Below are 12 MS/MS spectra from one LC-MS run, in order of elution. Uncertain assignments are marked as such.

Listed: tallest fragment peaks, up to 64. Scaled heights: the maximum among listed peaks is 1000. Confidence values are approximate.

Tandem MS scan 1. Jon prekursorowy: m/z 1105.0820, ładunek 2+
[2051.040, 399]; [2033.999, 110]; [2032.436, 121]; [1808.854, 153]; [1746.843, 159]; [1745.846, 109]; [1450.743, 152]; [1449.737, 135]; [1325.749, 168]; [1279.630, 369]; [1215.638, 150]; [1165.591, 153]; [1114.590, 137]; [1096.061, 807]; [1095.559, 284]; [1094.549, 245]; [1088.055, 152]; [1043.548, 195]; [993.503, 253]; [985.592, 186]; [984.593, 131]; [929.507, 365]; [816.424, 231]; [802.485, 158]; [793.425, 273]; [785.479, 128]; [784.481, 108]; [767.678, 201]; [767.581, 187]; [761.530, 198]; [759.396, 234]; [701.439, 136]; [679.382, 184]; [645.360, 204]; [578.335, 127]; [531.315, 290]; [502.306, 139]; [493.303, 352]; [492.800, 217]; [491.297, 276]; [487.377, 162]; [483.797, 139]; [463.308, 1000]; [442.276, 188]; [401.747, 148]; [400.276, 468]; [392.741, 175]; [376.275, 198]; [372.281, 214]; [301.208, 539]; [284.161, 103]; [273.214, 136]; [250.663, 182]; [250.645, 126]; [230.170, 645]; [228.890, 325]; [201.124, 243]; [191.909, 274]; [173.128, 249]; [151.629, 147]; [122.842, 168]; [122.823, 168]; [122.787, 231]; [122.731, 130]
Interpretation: [TMT6plex]-AVMNNGINATAENTDSK[TMT6plex] with an M+1 precursor
Match probability: 90%
Other candidates: none close
Mods: a TMT 6/10/11-plex tag on the N-terminus and a TMT 6/10/11-plex tag on K17; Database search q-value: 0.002; Neutral mass: 2208.149 Da (M+1 peak); Residues whose order the peaks leave open: A11-E12
Peaks accounted for: 230.170 is cleaved tag, 273.214 is a1, 301.208 is b1, 372.281 is a2, 376.275 is y1, 400.276 is b2, 463.308 is y2, 531.315 is b3, 578.335 is y3, 645.360 is b4, 679.382 is y4, 759.396 is b5, 793.425 is y5, 816.424 is b6, 929.507 is b7, 993.503 is y7, 1043.548 is b8, 1094.549 is y8, 1095.559 is precursor-H2O 2+, 1096.061 is precursor-NH3 2+, 1114.590 is b9, 1165.591 is y9, 1215.638 is b10, 1279.630 is y10, 1449.737 is y12, 1450.743 is y12 13C, 1745.846 is b15, 1746.843 is b15 13C, 1808.854 is y15

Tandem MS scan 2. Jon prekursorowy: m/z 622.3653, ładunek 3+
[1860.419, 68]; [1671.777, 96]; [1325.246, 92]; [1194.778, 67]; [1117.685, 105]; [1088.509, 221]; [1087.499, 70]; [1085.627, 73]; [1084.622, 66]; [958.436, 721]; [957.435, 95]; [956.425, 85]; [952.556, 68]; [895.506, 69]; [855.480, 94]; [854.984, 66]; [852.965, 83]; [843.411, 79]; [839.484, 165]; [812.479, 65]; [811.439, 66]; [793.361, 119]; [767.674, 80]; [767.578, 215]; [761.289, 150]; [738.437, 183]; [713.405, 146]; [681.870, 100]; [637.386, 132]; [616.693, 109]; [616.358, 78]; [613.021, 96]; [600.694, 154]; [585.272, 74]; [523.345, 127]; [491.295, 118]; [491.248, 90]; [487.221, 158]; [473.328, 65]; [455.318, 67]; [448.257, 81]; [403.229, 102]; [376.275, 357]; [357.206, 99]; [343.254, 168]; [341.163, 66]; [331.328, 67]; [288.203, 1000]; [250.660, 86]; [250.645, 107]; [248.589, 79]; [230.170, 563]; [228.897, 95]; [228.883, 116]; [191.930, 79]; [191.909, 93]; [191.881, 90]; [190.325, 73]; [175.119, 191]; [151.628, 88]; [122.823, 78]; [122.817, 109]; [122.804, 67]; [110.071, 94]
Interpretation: K[TMT6plex]PEEVTLTTNFK[TMT6plex]
Match probability: 90%
Other candidates: [TMT6plex]-KPEEVTLTTNFK[TMT6plex] (confidence 5%)
Mods: a TMT 6/10/11-plex tag on K1 and a TMT 6/10/11-plex tag on K12; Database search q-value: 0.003; Neutral mass: 1864.074 Da; Residues whose order the peaks leave open: K1-P2
Peaks accounted for (first sequence): 230.170 is cleaved tag, 357.206 is b4 2+, 376.275 is y1, 448.257 is b6-H2O 2+, 455.318 is b2, 523.345 is y2, 616.358 is precursor-H2O 3+, 616.693 is precursor-NH3 3+, 637.386 is y3, 713.405 is b4, 738.437 is y4, 812.479 is b5, 839.484 is y5, 895.506 is b6-H2O, 952.556 is y6

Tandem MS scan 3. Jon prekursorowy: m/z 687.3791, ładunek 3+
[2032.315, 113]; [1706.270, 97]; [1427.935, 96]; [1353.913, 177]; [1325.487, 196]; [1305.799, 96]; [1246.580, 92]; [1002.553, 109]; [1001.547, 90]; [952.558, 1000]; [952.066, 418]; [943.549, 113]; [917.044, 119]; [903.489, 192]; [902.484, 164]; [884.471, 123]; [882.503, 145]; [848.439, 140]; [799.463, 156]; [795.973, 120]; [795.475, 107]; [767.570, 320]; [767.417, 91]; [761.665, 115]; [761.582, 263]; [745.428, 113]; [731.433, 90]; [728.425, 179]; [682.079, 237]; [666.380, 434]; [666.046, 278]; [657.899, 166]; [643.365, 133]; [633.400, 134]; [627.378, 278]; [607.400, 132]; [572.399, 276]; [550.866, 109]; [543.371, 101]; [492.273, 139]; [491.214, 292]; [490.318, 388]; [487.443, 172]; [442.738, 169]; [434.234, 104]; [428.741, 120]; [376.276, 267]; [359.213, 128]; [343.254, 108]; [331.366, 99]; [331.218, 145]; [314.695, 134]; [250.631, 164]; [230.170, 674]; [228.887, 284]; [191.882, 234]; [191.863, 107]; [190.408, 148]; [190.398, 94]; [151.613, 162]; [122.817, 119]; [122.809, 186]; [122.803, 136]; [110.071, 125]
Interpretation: [TMT6plex]-INAN[Deamidated]GTTVIM[Oxidation]ATHNK[TMT6plex]
Match probability: 90%
Other candidates: [TMT6plex]-IN[Deamidated]ANGTTVIM[Oxidation]ATHNK[TMT6plex] (confidence 5%)
Mods: a TMT 6/10/11-plex tag on the N-terminus, deamidation on N4, oxidation on M10 and a TMT 6/10/11-plex tag on K15; Neutral mass: 2059.115 Da; Residues whose order the peaks leave open: N2-N4, G5-T7, I9-M10
Peaks accounted for (first sequence): 110.071 is Imm-H, 230.170 is cleaved tag, 343.254 is b1, 376.276 is y1, 490.318 is y2, 627.378 is y3, 643.365 is b4, 666.046 is precursor-CH4SO 3+, 666.380 is precursor-CH4SO 3+ 13C, 728.425 is y4, 799.463 is y5, 882.503 is y6-CH4SO, 884.471 is b7-H2O, 902.484 is b7, 1001.547 is b8, 1002.553 is b8 13C

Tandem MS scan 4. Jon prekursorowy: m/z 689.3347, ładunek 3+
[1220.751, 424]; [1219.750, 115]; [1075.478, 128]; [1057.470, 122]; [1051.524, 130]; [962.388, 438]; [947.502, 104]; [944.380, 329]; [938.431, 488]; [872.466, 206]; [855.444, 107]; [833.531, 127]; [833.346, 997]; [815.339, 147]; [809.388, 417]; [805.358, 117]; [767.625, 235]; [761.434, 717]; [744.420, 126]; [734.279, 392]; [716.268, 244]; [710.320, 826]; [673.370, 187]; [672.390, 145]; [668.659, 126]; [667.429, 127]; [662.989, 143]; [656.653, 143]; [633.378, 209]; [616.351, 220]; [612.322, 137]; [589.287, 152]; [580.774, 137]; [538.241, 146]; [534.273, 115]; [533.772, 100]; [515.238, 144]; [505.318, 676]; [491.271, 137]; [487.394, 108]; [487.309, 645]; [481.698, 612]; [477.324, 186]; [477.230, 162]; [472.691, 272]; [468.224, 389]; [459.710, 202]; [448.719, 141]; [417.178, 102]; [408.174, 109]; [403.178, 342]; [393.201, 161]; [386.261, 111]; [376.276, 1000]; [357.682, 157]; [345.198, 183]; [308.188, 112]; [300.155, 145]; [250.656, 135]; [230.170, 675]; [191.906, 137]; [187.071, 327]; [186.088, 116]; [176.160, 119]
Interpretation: [TMT6plex]-DSYDVELTEAGQEK[TMT6plex] with an aluminium ion in place of three protons (+23.958 Da) (unlocalised)
Match probability: 90%
Other candidates: none close
Neutral mass: 2064.982 Da
Peaks accounted for: 186.088 is internal GQ, 230.170 is cleaved tag, 308.188 is y3-H2O 2+, 345.198 is b1, 376.276 is y1, 487.309 is y2-H2O, 505.318 is y2, 616.351 is y3-NH3, 633.378 is y3, 672.390 is y4-H2O, 673.370 is y4-NH3, 716.268 is b4-H2O, 734.279 is b4, 761.434 is y5, 815.339 is b5-H2O, 833.346 is b5, 872.466 is y6-H2O, 944.380 is b6-H2O, 962.388 is b6, 1057.470 is b7-H2O, 1075.478 is b7

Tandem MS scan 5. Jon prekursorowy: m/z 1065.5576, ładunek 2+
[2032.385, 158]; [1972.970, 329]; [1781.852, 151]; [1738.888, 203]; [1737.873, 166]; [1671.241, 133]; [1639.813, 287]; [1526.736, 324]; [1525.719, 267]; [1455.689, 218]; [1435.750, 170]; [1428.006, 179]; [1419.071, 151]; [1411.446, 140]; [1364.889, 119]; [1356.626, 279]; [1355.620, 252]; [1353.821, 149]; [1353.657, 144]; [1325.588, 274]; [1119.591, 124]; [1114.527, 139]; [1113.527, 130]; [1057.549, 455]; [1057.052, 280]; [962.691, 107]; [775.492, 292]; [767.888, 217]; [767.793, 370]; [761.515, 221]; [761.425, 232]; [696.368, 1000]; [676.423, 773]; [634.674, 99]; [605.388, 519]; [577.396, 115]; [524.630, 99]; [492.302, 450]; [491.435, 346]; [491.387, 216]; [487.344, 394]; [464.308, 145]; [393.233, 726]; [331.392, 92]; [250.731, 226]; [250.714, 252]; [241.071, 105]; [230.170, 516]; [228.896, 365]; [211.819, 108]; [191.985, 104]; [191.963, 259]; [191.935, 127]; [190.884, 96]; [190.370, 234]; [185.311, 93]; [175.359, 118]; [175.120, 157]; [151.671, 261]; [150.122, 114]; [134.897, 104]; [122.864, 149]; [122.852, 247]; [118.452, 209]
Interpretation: [TMT6plex]-YVLAVNQNTSN[Deamidated]GTLYSR
Match probability: 98%
Other candidates: none close
Mods: a TMT 6/10/11-plex tag on the N-terminus and deamidation on N11; Neutral mass: 2129.101 Da; Residues whose order the peaks leave open: N6-Q7, N8-N11, G12-S16
Peaks accounted for: 175.120 is y1, 230.170 is cleaved tag, 393.233 is b1, 464.308 is a2, 492.302 is b2, 577.396 is a3, 605.388 is b3, 676.423 is b4, 696.368 is y6, 775.492 is b5, 1057.052 is precursor-NH3 2+, 1057.549 is precursor-NH3 2+ 13C, 1113.527 is y10, 1114.527 is y10 13C, 1355.620 is y12, 1356.626 is y12 13C, 1525.719 is y14, 1737.873 is y16, 1738.888 is y16 13C

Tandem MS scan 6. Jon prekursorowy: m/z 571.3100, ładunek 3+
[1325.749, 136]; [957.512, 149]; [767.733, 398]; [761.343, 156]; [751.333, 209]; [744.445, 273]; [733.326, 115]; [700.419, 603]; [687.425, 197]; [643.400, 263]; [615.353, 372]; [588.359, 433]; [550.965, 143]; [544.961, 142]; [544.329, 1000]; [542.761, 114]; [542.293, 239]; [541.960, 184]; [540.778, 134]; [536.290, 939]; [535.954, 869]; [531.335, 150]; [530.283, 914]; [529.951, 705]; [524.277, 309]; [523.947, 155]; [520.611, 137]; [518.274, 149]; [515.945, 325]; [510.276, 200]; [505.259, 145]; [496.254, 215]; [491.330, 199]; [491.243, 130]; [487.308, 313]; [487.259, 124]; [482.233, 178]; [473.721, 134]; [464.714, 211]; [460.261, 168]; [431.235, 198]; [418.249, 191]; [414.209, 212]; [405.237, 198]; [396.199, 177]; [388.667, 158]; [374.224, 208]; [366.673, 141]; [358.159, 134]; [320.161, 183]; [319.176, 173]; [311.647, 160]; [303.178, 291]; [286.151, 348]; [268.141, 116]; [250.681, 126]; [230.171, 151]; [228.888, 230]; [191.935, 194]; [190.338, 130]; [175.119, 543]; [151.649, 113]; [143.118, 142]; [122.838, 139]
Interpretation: [TMT6plex]-STITVGLGDALQQR with an aluminium ion in place of three protons (+23.958 Da); the site is not settled
Match probability: 90%
Other candidates: none close
Neutral mass: 1710.908 Da
Peaks accounted for: 175.119 is y1, 230.171 is cleaved tag, 286.151 is y2-NH3, 303.178 is y2, 414.209 is y3-NH3, 418.249 is b2, 431.235 is y3, 482.233 is y9-H2O 2+, 491.243 is y9 2+, 531.335 is b3, 540.778 is y10 2+, 544.329 is y4, 615.353 is y5

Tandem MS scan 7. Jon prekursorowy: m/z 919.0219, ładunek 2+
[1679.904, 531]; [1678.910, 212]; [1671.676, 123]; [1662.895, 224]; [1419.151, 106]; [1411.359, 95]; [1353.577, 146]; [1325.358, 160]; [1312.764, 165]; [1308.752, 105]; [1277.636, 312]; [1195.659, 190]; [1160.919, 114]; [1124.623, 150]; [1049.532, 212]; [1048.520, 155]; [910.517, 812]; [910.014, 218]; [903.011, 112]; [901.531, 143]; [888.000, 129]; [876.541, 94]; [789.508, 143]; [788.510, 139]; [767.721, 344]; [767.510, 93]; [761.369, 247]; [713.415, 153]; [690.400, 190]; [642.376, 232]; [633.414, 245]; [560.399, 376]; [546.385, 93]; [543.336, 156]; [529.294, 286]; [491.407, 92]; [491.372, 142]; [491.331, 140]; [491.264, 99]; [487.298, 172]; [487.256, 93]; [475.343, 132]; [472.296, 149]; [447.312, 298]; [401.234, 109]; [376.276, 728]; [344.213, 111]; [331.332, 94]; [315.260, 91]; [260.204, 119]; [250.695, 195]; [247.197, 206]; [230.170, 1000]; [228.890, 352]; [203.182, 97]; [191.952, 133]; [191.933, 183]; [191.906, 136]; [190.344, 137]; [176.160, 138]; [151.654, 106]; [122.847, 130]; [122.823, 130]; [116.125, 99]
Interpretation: [TMT6plex]-NGQLAGYDIDLAK[TMT6plex] with an M+1 precursor
Match probability: 99%
Other candidates: none close
Mods: a TMT 6/10/11-plex tag on the N-terminus and a TMT 6/10/11-plex tag on K13; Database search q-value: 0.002; Neutral mass: 1836.029 Da (M+1 peak); Residues whose order the peaks leave open: G6-D8, I9-D10
Peaks accounted for: 230.170 is cleaved tag, 344.213 is b1, 376.276 is y1, 401.234 is b2, 447.312 is y2, 529.294 is b3, 560.399 is y3, 642.376 is b4, 713.415 is b5, 788.510 is y5, 789.508 is y5 13C, 1048.520 is b8, 1049.532 is b8 13C

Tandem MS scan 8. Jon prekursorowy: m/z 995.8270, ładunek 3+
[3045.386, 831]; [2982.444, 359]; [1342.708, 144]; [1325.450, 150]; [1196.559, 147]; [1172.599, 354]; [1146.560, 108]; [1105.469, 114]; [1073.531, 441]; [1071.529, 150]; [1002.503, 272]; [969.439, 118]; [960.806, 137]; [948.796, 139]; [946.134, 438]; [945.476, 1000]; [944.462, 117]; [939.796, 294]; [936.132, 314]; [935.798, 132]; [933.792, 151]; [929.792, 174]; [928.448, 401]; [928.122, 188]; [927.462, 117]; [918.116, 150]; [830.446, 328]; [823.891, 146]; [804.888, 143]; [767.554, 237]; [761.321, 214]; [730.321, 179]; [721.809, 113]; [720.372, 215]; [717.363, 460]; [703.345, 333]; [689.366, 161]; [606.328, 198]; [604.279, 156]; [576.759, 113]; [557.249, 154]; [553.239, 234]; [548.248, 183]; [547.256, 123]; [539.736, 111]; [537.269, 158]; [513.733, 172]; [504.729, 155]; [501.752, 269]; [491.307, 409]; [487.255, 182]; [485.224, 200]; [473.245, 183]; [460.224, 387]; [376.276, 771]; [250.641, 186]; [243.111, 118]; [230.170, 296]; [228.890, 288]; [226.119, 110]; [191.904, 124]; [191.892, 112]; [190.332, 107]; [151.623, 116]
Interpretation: no confident match
Neutral mass: 2984.459 Da

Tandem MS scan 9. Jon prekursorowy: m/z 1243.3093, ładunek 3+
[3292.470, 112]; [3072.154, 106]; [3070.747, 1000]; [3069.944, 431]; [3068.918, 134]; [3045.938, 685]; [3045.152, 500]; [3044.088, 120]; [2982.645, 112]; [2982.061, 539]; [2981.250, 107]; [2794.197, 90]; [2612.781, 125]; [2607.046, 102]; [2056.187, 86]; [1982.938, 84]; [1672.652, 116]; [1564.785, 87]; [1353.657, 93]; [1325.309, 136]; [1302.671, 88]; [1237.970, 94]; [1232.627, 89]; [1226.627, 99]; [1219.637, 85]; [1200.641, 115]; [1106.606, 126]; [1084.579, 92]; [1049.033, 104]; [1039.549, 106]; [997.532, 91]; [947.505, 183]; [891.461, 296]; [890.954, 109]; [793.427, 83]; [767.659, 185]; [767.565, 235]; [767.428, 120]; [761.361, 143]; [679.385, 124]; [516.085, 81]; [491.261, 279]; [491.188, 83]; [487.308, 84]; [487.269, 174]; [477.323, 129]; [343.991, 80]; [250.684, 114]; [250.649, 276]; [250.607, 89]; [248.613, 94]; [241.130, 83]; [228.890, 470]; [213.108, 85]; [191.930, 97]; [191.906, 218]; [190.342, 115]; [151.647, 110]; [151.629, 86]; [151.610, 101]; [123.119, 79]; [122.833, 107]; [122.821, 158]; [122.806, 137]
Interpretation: [TMT6plex]-SQGLQQLTDTLNHDLVTTAN[Deamidated]QNGAALNSDTK[TMT6plex]
Match probability: 25%
Other candidates: [TMT6plex]-SQGLQQLTDTLNHDLVTTANQN[Deamidated]GAALNSDTK[TMT6plex] (confidence 10%); [TMT6plex]-SQGLQQLTDTLNHDLVTTANQ[Deamidated]NGAALNSDTK[TMT6plex] (confidence 10%); [TMT6plex]-SQGLQQLTDTLN[Deamidated]HDLVTTANQNGAALNSDTK[TMT6plex] (confidence 5%)
Neutral mass: 3726.906 Da
Peaks accounted for (first sequence): 477.323 is y2, 679.385 is y4, 793.427 is y5, 890.954 is b14 2+, 947.505 is b15 2+, 1200.641 is b9, 1219.637 is y10

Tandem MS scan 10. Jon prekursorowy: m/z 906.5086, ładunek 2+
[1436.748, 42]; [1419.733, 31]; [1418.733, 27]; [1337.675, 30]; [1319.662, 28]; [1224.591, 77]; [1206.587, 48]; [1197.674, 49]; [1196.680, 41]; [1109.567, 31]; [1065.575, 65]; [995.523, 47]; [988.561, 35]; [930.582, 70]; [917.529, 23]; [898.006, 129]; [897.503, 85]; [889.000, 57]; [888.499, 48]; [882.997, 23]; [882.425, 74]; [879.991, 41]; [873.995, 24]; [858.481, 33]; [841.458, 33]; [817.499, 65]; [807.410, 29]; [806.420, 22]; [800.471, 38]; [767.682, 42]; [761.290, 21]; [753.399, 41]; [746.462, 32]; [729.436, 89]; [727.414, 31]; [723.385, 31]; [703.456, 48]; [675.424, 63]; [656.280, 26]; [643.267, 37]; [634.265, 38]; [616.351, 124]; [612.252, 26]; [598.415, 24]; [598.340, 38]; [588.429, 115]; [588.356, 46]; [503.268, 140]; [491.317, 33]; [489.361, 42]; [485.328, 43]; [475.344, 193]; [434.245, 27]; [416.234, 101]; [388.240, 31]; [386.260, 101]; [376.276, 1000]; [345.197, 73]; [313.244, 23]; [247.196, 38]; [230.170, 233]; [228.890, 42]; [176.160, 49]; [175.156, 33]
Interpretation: [TMT6plex]-DASILELNDLVK[TMT6plex] and an aluminium ion in place of three protons (+23.958 Da), position not fixed by the fragments
Match probability: 90%
Other candidates: none close
Neutral mass: 1811.003 Da
Peaks accounted for: 230.170 is cleaved tag, 345.197 is b1, 376.276 is y1, 388.240 is a2, 416.234 is b2, 475.344 is y2, 503.268 is b3, 588.356 is a4, 588.429 is y3, 598.340 is b4-H2O, 616.351 is b4, 703.456 is y4, 729.436 is b5, 800.471 is y5-NH3, 817.499 is y5, 897.503 is precursor-H2O 2+, 898.006 is precursor-H2O 2+ 13C, 930.582 is y6, 995.523 is b7, 1065.575 is y7-H2O, 1109.567 is b8, 1206.587 is b9-H2O, 1224.591 is b9, 1319.662 is b10-H2O, 1337.675 is b10, 1418.733 is b11-H2O, 1419.733 is b11-H2O 13C, 1436.748 is b11

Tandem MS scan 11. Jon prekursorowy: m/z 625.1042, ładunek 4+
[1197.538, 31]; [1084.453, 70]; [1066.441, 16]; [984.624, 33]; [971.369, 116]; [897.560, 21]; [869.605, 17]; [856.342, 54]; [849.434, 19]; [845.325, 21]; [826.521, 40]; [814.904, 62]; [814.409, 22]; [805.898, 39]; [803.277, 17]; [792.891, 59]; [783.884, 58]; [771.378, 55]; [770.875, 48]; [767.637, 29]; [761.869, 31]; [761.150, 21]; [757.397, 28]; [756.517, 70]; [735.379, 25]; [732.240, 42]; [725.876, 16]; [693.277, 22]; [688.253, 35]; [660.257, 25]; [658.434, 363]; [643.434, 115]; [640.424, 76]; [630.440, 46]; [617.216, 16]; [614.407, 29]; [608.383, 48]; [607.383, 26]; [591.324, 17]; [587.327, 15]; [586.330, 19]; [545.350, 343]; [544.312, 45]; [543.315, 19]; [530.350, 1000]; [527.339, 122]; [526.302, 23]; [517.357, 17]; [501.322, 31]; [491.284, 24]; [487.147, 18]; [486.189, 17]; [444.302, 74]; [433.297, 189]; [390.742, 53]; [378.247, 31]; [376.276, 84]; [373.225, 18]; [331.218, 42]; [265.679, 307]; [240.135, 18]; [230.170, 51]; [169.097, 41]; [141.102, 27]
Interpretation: [TMT6plex]-TLTLPAASNIDYDIIIPGK[TMT6plex] with an aluminium ion in place of three protons (+23.958 Da); the site is not settled
Match probability: 90%
Other candidates: none close
Neutral mass: 2496.388 Da
Peaks accounted for: 141.102 is internal PA-CO, 169.097 is internal PA, 230.170 is cleaved tag, 240.135 is internal PAA, 265.679 is y3 2+, 331.218 is b1, 376.276 is y1, 433.297 is y2, 444.302 is b2, 517.357 is a3, 527.339 is b3-H2O, 530.350 is y3, 545.350 is b3, 630.440 is a4, 640.424 is b4-H2O, 643.434 is y4, 658.434 is b4, 756.517 is y5, 826.521 is b6, 869.605 is y6, 897.560 is b7, 984.624 is y7

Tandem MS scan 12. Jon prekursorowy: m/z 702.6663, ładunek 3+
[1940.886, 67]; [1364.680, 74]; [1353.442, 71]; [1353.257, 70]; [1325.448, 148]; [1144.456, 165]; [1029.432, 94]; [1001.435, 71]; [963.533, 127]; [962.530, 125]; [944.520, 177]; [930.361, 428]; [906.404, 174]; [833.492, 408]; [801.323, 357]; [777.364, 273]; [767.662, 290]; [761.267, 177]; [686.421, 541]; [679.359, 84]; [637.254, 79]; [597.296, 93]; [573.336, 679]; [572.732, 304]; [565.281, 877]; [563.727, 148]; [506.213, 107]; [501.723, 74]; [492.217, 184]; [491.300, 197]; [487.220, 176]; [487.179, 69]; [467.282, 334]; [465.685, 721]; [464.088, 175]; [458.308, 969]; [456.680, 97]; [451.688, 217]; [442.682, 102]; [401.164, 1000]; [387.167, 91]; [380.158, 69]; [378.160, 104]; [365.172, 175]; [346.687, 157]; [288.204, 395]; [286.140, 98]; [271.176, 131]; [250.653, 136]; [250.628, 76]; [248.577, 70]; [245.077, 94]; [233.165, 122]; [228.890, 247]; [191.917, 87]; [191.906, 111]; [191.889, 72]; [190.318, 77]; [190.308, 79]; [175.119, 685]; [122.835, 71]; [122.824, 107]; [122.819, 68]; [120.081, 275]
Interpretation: [TMT6plex]-GYDPDEVDEFLDGIIR plus an aluminium ion in place of three protons (+23.958 Da), site not determined
Match probability: 90%
Other candidates: none close
Neutral mass: 2104.977 Da
Peaks accounted for: 120.081 is Imm-F, 175.119 is y1, 245.077 is internal DE, 271.176 is y2-NH3, 286.140 is internal LDG, 288.204 is y2, 458.308 is y4, 565.281 is b3, 573.336 is y5, 686.421 is y6, 801.323 is b5, 833.492 is y7, 930.361 is b6, 944.520 is y8-H2O, 962.530 is y8, 963.533 is y8 13C, 1001.435 is a7, 1029.432 is b7, 1144.456 is b8

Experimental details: Taxon: Lacticaseibacillus rhamnosus. The study compares the proteomes of naturally secreted extracellular vesicles (EVs) and artificially generated cell-derived vesicles (CDVs) from a water kefir isolate of Lactobacillus rhamnosus. The vesicle types were also compared in antioxidant and anti-inflammatory cell assays. Six samples were TMT 6-plex labelled and pooled into one LC-MS/MS run. Vesicles lysed in 8 M urea, reduced with DTT, alkylated with iodoacetamide, trypsin digested, C18 desalted, TMT 6-plex labelled and pooled; nano-LC on PepMap C18 50 cm, 180 min gradient, Orbitrap Exploris 480. Sample details: strain: BS-Pro-8 (KCTC 15876BP); material: bacterial vesicles (extracellular vesicles and cell-derived vesicles, pooled); method: TMT 6-plex, nano-LC C18, Orbitrap Exploris 480; tmt channels: extracellular vesicles and cell-derived vesicles. enzyme=trypsin. Fragmentation was done with HCD.